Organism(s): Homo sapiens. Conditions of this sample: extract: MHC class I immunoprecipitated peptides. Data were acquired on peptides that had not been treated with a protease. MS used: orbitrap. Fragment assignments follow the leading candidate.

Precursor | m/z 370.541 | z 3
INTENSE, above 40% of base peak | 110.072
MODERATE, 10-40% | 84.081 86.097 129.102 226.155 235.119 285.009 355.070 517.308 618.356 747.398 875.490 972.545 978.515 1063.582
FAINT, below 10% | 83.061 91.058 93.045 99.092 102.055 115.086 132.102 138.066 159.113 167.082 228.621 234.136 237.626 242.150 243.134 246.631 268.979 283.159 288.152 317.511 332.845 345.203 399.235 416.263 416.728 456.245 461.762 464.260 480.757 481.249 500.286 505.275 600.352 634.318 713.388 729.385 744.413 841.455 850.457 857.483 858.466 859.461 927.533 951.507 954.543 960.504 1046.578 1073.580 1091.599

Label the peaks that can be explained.
y1 (132.10), y3 (416.26), y4 (517.31), y5 (618.36), y6 (747.40), y7 (875.49), y8 (972.55), b2 (235.12), b4^2 (246.63), b7 (850.46), b8 (978.52), y2-18 (242.15), y2-17 (243.13), y3-17 (399.24), y4-17 (500.29), y5-18 (600.35), y6-18 (729.39), y7-18 (857.48), y7-17 (858.47), y8-18 (954.54), b3-18 (345.20), b4-18^2 (237.63), b5-18^2 (288.15), b7-18^2 (416.73), b8-18 (960.50), b8-18^2 (480.76), b8-17^2 (481.25), int(PK) (226.16), int(PKET) (456.25), int(PKETTR) (713.39), K-17 immonium (84.08), L/I immonium (86.10), E immonium (102.06), H immonium (110.07)

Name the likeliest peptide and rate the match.
HPKETTRQL
Confidence: secure

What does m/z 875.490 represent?
What appears at m/z 875.490 is y7, namely the last 7 residues (KETTRQL), charge 1+.